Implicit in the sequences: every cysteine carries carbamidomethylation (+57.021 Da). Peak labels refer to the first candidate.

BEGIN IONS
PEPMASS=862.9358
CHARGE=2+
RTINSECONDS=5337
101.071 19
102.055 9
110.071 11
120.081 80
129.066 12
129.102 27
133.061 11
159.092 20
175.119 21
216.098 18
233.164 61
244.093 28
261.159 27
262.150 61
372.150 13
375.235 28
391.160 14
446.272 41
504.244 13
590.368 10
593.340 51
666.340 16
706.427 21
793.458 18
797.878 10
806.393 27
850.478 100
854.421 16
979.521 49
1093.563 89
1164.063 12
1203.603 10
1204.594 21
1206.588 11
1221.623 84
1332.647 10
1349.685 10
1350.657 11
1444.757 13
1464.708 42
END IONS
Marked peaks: y8 850.48, y10 1093.56, y11 1221.62, immonium F 120.08, y2 262.15, a2 233.16, y5 593.34, y9 979.52, y13 1464.71, y4 446.27, internal DQ 244.09, y3 375.24, y14 2+ 806.39, b2 261.16, y6 706.43, y11-NH3 1204.59, y1 175.12, immonium Q 101.07, y7 793.46, internal DQ-CO 216.10, y12-H2O 2+ 666.34, parent-NH3 2+ 854.42, internal FDQ 391.16, b4 504.24, internal DQQ 372.15, y11-H2O 1203.60, y14-NH3 2+ 797.88, y12 1349.69, immonium E 102.06
Proposed sequence: LFDQQNEGSIFAISR
Chance of being right: 99%
Could also be: n/a
PTMs: none
Formula: C76H117N21O25
Calculated monoisotopic mass: 1723.8529 Da
Error: +2.4 ppm
Cleavages seen: 14 of 14
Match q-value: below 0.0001
Measured neutral mass: 1723.857 Da
Stretches of unproven order: none

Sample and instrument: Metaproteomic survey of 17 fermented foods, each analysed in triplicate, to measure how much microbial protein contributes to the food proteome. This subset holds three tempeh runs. Experimental condition: material: tempeh; extract: SDS lysate, S-Trap tryptic peptides. Protein digestion was performed with trypsin. Fragmentation was carried out by HCD, with Orbitrap Exploris 480 as the instrument.